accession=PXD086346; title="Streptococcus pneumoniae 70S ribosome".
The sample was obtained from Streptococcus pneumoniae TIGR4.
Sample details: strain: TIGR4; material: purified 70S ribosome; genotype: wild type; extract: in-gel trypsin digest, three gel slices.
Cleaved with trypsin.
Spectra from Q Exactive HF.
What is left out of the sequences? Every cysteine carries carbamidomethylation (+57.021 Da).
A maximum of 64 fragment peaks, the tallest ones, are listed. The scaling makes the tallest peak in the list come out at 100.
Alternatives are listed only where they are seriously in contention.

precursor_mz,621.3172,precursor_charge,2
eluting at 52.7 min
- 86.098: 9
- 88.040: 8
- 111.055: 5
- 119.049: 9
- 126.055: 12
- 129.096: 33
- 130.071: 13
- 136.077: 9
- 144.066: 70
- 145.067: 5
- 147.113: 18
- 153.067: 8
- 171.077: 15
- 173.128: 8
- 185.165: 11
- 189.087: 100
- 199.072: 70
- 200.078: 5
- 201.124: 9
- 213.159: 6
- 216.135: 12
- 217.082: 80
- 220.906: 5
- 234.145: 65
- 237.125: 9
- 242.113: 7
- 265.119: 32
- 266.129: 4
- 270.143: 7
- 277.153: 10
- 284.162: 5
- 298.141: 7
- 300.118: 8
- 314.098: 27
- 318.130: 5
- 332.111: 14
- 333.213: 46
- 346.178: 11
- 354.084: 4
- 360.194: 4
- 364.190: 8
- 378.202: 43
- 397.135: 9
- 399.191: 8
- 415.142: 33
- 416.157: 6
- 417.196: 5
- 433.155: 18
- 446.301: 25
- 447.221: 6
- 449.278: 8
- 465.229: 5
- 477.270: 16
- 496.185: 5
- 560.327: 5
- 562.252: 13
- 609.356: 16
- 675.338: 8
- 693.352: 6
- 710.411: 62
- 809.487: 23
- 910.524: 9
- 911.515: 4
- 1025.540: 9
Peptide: DTDTVTYLVSK - secure, 99%
Molecular formula: C54H88N12O21
Calculated monoisotopic mass: 1240.6187 Da
Error: +0.9 ppm
Protein's organism: Streptococcus pneumoniae
What each peak is: 147.113 = y1 +K | 234.145 = y2 +S | 333.213 = y3 +V | 446.301 = y4 +L | 609.356 = y5 +Y | 710.411 = y6 +T | 809.487 = y7 +V | 910.524 = y8 +T | 1025.540 = y9 +D | 217.082 = b2 +DT | 332.111 = b3 +D | 433.155 = b4 +T | 216.135 = y2-H2O | 199.072 = b2-H2O | 314.098 = b3-H2O | 415.142 = b4-H2O | 88.040 = a1 | 189.087 = a2 | 173.128 = int(TV-CO) | 185.165 = int(LV-CO) | 201.124 = int(TV) | 213.159 = int(LV) | 237.125 = int(TY-CO) | 265.119 = int(TY) | 277.153 = int(YL) | 300.118 = int(TDT-H2O) | 318.130 = int(TDT) | 360.194 = int(TYL-H2O) | 378.202 = int(TYL) | 417.196 = int(TDTV) | 477.270 = int(VTYL) | 86.098 = imm L/I | 136.077 = imm Y